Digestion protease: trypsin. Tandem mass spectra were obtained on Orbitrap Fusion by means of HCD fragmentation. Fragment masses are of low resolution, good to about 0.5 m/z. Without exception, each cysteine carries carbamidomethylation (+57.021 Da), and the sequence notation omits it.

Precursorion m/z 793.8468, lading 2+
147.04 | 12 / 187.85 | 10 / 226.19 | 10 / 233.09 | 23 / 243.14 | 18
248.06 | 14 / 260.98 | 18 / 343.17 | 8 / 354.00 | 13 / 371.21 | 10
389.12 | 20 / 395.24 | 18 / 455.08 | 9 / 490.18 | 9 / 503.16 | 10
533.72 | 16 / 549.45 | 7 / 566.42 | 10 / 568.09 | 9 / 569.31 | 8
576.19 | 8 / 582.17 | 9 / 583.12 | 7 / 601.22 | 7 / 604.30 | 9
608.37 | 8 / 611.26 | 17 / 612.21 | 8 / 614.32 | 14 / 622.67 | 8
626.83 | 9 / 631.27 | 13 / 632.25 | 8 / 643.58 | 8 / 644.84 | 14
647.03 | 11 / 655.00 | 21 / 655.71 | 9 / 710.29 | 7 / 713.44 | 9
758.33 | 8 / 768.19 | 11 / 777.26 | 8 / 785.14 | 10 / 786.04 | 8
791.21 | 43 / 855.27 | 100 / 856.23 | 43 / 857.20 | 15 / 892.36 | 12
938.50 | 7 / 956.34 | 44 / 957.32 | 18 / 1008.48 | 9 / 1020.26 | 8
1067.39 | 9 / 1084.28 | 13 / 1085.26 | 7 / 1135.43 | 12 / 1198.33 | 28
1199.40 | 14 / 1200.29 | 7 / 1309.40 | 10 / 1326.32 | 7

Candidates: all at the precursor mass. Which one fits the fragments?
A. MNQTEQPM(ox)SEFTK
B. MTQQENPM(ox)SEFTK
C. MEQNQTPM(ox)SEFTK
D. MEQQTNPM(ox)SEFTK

MEQNQTPM(ox)SEFTK (C). The b and y ions that match come to 7 for A, 8 for B, 14 for C and 10 for D.

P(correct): 0.99
Marked peaks: y1 147.04 | a2 233.09 | y2 248.06 | b2 260.98 | b3 389.12 | y3 395.24 | b4 503.16 | y5 611.26 | y5 M+1 612.21 | b5-NH3 614.32 | b5 631.27 | y6 758.33 | y7 855.27 | y7 M+1 856.23 | y8-H2O 938.50 | y8 956.34 | y8 M+1 957.32 | y9-NH3 1067.39 | y9 1084.28 | y9 M+1 1085.26 | y10 1198.33 | y10 M+1 1199.40 | y11-NH3 1309.40 | y11 1326.32